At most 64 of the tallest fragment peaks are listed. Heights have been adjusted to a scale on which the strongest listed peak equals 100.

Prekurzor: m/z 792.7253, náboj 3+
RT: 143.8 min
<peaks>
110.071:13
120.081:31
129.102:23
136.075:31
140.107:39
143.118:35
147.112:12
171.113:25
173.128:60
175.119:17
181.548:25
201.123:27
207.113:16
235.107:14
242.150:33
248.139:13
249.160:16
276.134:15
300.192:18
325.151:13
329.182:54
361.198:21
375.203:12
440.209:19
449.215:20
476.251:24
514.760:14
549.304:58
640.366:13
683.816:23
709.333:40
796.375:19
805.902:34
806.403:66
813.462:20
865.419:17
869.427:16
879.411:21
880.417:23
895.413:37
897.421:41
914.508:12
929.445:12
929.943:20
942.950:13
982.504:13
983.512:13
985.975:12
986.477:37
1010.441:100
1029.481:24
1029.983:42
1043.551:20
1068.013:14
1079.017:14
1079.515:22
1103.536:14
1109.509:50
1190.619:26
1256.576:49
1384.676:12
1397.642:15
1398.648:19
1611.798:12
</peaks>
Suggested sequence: GIAYIEFK(cam)TEADAEKTFEEK (speculative)
Marked peaks:
m/z 147.112: y1
m/z 1397.642: y12
m/z 865.419: y14^2
m/z 929.943: y15^2
m/z 1068.013: y17^2
m/z 1103.536: y18^2
m/z 171.113: b2
m/z 242.150: b3
m/z 986.477: b17^2
m/z 129.102: y1-H2O
m/z 143.118: a2
m/z 120.081: Imm-F
m/z 136.075: Imm-Y
m/z 1398.648: y12 13C

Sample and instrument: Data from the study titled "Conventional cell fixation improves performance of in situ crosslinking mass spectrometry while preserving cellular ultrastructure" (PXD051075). The study's record names Escherichia coli and Homo sapiens. Sample conditions: strain: A549; material: cells; treatment: 4% formaldehyde fixation; dose: 1 mM labeling reagent; time: 30 min labeling; medium: Ham's F-12K with 10% FBS. Enzyme used for proteolysis: trypsin. Instrument and fragmentation method: Orbitrap Eclipse, HCD.